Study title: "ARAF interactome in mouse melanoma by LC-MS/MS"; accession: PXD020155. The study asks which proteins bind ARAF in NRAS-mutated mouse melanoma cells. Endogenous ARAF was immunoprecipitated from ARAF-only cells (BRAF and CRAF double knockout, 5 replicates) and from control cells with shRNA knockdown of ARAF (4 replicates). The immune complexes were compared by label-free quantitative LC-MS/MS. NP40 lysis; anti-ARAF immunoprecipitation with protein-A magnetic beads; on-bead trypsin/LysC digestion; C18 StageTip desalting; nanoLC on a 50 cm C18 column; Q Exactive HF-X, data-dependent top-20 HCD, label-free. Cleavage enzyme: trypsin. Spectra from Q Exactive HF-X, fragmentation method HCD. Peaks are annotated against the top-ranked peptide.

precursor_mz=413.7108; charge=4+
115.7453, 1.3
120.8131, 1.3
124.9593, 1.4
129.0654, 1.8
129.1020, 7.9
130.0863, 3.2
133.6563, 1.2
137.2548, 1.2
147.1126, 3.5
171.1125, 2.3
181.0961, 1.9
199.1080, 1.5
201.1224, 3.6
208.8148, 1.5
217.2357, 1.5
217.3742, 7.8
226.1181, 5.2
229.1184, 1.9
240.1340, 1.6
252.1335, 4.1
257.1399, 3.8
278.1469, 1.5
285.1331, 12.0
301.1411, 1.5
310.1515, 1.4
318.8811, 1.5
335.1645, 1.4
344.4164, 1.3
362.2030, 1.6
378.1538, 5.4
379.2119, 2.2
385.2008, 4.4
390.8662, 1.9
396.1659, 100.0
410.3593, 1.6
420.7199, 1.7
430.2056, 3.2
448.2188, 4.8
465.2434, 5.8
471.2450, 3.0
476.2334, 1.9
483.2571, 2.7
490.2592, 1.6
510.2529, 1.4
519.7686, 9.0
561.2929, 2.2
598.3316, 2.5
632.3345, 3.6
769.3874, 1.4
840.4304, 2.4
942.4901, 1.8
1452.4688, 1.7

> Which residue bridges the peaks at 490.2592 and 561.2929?
Observed difference: 71.0337. Matching residue: alanine (A). Residue mass: 71.0371.

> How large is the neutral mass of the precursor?
First m/z − 1.00728, then × 4: 1650.814 Da.

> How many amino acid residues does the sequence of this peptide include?
15 residues.

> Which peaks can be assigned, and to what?
  147.11 y1
  362.20 y3
  490.26 y4
  561.29 y5
  632.33 y6
  769.39 y7
  385.20 y7(2+)
  257.14 y7(3+)
  840.43 y8
  420.72 y8(2+)
  471.25 y9(2+)
  519.77 y10(2+)
  483.26 b4
  129.10 y1-H2O
  130.09 y1-NH3
  240.13 b2-H2O
  465.24 b4-H2O
  310.15 int(TAH)

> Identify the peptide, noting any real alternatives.
EKPQMPTAHAAQSQK
Match confidence: 0.99
Not ruled out: -

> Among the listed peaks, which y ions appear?
y1, y3, y4, y5, y6, y7, y8, y9 and y10.

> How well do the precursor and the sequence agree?
The computed m/z is 413.7110; the error is therefore -0.4 ppm.

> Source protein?
Ubiquitin-associated protein 2 (Ubap2, Q91VX2), residues 15 to 29.